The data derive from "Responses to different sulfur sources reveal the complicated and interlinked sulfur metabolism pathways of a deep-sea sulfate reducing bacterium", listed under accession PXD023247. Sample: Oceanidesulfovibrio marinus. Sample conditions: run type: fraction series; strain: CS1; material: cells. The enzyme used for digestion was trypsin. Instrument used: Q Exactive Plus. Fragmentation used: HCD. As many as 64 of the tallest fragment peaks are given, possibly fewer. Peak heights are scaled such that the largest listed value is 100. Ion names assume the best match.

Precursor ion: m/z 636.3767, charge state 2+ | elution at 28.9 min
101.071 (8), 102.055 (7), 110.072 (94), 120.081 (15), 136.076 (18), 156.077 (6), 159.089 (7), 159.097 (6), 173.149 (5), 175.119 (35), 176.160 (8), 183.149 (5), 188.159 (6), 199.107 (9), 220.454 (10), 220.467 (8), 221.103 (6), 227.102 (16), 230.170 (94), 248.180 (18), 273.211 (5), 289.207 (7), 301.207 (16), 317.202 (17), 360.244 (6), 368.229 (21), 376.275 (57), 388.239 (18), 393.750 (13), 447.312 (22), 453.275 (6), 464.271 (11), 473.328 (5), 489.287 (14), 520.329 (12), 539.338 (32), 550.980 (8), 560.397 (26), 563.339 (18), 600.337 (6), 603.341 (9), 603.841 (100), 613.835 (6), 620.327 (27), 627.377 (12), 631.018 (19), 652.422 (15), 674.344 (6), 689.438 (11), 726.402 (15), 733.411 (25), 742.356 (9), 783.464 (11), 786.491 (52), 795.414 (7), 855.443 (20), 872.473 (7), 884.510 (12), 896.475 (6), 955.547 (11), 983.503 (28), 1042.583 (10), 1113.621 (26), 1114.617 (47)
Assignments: 136.076: imm Y; 230.170: whole tag; 289.207: a1; 317.202: b1; 360.244: a2; 376.275: y1; 388.239: b2; 489.287: b3; 539.338: y2; 620.327: b4; 652.422: y3; 733.411: b5; 783.464: y4; 884.510: y5; 896.475: b6; 955.547: y6
Rank 1: (tmt)-SATMIYK(tmt), probability 99%
Protein match: inorganic diphosphatase (DQK91_20870, A0A6M4XCM7)
Protein positions: 116-122
Precursor neutral mass: 1270.739 Da
Termini: one end was not made by the enzyme